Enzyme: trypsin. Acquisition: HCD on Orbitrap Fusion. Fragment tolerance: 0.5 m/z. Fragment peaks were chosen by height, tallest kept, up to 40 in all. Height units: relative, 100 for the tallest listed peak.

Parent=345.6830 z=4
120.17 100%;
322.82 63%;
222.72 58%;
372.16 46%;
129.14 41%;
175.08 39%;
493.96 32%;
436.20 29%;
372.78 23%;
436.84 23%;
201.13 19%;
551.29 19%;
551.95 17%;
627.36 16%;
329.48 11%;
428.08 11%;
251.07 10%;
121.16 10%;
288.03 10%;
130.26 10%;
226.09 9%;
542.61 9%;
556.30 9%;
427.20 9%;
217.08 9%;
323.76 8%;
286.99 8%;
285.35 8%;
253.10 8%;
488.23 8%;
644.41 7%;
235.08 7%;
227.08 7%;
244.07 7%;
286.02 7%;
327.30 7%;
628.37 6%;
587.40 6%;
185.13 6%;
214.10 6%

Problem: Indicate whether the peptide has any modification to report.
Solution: No modifications to list.

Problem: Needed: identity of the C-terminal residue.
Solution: Arginine (R)

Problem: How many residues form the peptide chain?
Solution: 11 residues in total.

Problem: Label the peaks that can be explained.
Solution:
175.08: y1
222.72: y3^2
644.41: y5
322.82: y5^2
372.16: y6^2
436.20: y7^2
493.96: y8^2
551.29: y9^2
556.30: y4-17
627.36: y5-17
251.07: a2
427.20: y3-17 or y7-18^2
120.17: F immonium
628.37: y5-17 M+1

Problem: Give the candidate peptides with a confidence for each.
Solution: MFDDKVAELRR
Reliability: high, 99%